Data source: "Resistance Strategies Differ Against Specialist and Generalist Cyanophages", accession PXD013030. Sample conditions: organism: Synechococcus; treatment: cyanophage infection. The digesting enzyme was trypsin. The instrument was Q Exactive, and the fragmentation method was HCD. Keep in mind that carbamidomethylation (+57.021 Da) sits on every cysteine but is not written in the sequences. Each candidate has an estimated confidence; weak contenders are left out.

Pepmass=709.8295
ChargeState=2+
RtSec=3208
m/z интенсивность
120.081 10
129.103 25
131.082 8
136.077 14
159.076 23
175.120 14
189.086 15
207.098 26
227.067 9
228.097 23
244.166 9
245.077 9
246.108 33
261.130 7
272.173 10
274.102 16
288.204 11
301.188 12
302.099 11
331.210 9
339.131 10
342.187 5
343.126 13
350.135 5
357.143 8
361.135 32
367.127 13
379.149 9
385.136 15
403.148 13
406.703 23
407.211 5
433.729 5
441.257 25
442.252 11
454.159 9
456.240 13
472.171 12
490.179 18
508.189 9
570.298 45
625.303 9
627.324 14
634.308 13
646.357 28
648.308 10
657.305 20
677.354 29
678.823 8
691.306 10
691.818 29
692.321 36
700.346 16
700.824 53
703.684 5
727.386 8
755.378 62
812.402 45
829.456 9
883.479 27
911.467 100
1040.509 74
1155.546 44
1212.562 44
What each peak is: 207.098 y2, 379.149 y4, 508.189 y5, 342.187 b3, 441.257 b4, 570.298 b5, 627.324 b6, 755.378 b7, 812.402 b8, 406.703 b8++, 911.467 b9, 456.240 b9++, 1040.509 b10, 1155.546 b11, 1212.562 b12, 657.305 b13++, 189.086 y2-H2O, 246.108 y3-H2O, 361.135 y4-H2O, 490.179 y5-H2O, 648.308 b13-H2O++, 727.386 a7, 883.479 a9, 700.824 precursor-H2O++, 131.082 GT-CO internal, 159.076 GT internal, 227.067 ED-H2O internal, 245.077 ED internal, 274.102 DGT internal, 302.099 EDG internal, 403.148 EDGT internal
Call: RGQVEGQGVEDGTS - 0.99
PTMs: none
Theoretical neutral mass: 1417.6433 Da
Error: +0.8 ppm
Share of listed intensity explained: 65%
Precursor neutral mass: 1417.644 Da